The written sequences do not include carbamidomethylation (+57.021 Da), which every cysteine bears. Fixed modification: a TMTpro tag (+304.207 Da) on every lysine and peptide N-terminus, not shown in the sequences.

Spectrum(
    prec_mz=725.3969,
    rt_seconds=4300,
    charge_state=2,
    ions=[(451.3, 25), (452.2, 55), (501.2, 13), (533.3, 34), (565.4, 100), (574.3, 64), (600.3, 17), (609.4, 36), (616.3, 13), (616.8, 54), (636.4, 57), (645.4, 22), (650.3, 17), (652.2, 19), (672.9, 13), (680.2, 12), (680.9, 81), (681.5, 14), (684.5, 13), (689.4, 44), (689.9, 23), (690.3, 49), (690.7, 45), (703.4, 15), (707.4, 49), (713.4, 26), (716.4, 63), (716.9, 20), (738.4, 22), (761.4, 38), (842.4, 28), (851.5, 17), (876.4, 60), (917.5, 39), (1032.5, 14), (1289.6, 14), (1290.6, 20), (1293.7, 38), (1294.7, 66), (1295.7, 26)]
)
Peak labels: 574.3 (y(5)), 689.4 (y(6)), 917.5 (y(8)), 1032.5 (y(9)), 533.3 (b(2)), 761.4 (b(4)), 876.4 (b(5)), 716.4 (p-H2O++)
ID: LDLDDLQSAR, strong, 90%
Formula: C55[13C]7H105N15[15N]2O22
Monoisotopic mass: 1448.7796 Da
Matched intensity: 26%
From protein: Oxidoreductase/Short-chain dehydrogenase (KY5_8033c, A0A291QMV2)
Residues the ladder does not order: L3-D4, L6-R10

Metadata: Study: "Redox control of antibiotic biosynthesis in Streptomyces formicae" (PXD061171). The specimen is from Streptomyces formicae. Recorded for this sample: material: whole-cell biomass; medium: SFM agar; time: 5 days growth. Proteins were subjected to digestion with trypsin. The fragmentation method was CID, and the measurements were made on Orbitrap Eclipse. MS2 resolution: low (0.5 m/z tolerance).